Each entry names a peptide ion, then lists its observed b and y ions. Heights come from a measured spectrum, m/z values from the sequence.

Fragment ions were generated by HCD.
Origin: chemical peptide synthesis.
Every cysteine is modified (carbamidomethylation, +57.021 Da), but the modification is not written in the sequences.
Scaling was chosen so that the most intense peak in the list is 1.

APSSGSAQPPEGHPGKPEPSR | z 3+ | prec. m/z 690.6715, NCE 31
169.097|0.100 (b2)
175.119|0.030 (y1)
256.129|0.060 (b3)
343.161|0.020 (b4)
359.204|0.110 (y3)
400.183|0.020 (b5)
434.238|0.100 (y8^2)
531.278|0.030 (y10^2)
585.299|0.160 (y5)
602.273|0.030 (b13^2)
644.326|0.100 (y12^2)
686.310|0.080 (b8)
692.852|1.000 (y13^2)
770.416|0.030 (y7)
792.400|0.040 (y15^2)
835.916|0.060 (y16^2)
864.427|0.090 (y17^2)
867.468|0.290 (y8)
907.943|0.120 (y18^2)
951.459|0.200 (y19^2)
1061.549|0.050 (y10)
1287.644|0.050 (y12)
1384.697|0.090 (y13)

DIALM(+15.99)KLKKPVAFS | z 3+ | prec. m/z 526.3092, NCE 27
106.050|0.060 (y1)
229.118|0.170 (b2)
253.118|0.050 (y2)
300.155|0.040 (b3)
582.844|0.040 (y10^2)
627.386|0.020 (b11^2)
639.386|0.130 (y11^2)
648.372|0.010 (y6)
662.905|0.070 (b12^2)
674.905|1.000 (y12^2)
736.439|0.120 (b13^2)

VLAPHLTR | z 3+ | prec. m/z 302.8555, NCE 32
175.119|0.230 (y1)
213.160|0.020 (b2)
263.658|1.000 (y4^2)
276.167|0.200 (y2)
312.185|0.450 (y5^2)
389.251|0.810 (y3)
526.310|0.730 (y4)
623.362|0.420 (y5)
694.399|0.030 (y6)

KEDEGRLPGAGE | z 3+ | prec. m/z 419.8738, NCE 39
148.060|1.000 (y1)
205.082|0.490 (y2)
258.145|0.050 (b2)
358.172|0.170 (b6^2)
373.172|0.030 (b3)
414.714|0.070 (b7^2)
430.193|0.020 (y5)
463.241|0.010 (b8^2)
491.751|0.210 (b9^2)
527.270|0.040 (b10^2)
543.277|0.040 (y6)
559.236|0.020 (b5)
715.337|0.050 (b6)
828.421|0.030 (b7)

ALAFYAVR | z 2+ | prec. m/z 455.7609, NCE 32
175.119|0.200 (y1)
185.128|0.430 (b2)
256.166|0.110 (b3)
274.187|0.020 (y2)
345.224|0.110 (y3)
508.288|0.390 (y4)
655.356|0.440 (y5)
726.393|1.000 (y6)
839.477|0.020 (y7)

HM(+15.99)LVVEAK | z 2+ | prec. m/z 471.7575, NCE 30
147.113|1.000 (y1)
218.150|0.930 (y2)
249.131|0.030 (b4^2)
285.102|0.510 (b2)
347.193|0.280 (y3)
446.261|0.200 (y4)
497.254|0.490 (b4)
545.329|0.110 (y5)
596.323|0.390 (b5)
658.413|0.470 (y6)
725.365|0.500 (b6)
796.402|0.150 (b7)
805.449|0.260 (y7)

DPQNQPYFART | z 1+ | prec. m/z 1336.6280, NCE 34
455.188|0.020 (b4)
583.247|0.040 (b5)
754.388|0.040 (y6)
882.447|0.020 (y7)
1217.570|0.010 (b10)
1221.601|1.000 (y10)

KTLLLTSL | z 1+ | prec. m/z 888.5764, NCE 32
219.134|0.100 (y2)
230.150|0.140 (b2)
320.182|0.090 (y3)
343.234|0.250 (b3)
456.318|0.720 (b4)
569.402|1.000 (b5)
670.450|0.490 (b6)
757.482|0.330 (b7)

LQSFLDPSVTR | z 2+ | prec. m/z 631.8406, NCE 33
175.119|0.040 (y1)
242.150|0.310 (b2)
276.167|0.030 (y2)
280.164|0.010 (y5^2)
329.182|0.080 (b3)
462.267|0.010 (y4)
476.250|0.010 (b4)
559.320|1.000 (y5)
674.347|0.140 (y6)
787.431|0.120 (y7)
934.499|0.100 (y8)
1021.531|0.470 (y9)